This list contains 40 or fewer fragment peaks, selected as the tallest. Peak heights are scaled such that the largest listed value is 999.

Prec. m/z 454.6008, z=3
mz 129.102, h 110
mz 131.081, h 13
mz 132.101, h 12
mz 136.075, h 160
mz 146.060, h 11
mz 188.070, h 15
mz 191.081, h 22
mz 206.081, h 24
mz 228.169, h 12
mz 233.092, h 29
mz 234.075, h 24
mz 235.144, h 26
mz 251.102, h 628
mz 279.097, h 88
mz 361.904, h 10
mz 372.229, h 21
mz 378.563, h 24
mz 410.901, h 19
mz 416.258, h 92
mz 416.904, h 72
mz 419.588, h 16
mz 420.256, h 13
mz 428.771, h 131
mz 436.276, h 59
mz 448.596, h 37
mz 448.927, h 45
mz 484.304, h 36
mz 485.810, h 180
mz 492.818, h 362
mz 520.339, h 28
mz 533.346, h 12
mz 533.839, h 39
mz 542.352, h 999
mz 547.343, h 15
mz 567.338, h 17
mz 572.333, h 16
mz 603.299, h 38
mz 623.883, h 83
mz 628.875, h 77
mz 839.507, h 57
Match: DYVKPRLRTTI (0.99)
Formula: C61H104N18O17
Calculated mass: 1360.7827 Da
Precursor error: -1.5 ppm
Matched intensity: 77%
Backbone bonds with an ion: 5 of 10
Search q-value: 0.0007
Protein match: 2-oxoglutarate dehydrogenase complex component E1 (OGDH, Q02218)
Residues: 967-977
Organism: Homo sapiens
Precursor neutral mass: 1360.781 Da
Stretches of unproven order: P5-T10
Assigned peaks:
132.10,y1
428.77,y7^2
492.82,y8^2
542.35,y9^2
361.90,y9^3
623.88,y10^2
416.26,y10^3
279.10,b2
839.51,y7-NH3
420.26,y7-NH3^2
484.30,y8-NH3^2
533.35,y9-H2O^2
533.84,y9-NH3^2
251.10,a2
448.60,p-H2O^3
448.93,p-NH3^3
228.17,int. VK
136.08,imm Y

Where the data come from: Species: Homo sapiens. Conditions of this sample: material: prefrontal cortex, sarkosyl-insoluble filament extract; clinical group: FTLD-TDP type C; extract: sarkosyl-insoluble, chymotrypsin digest; fraction: 1. Proteins were digested with chymotrypsin. Tandem mass spectra were obtained on Q Exactive Plus by means of HCD fragmentation.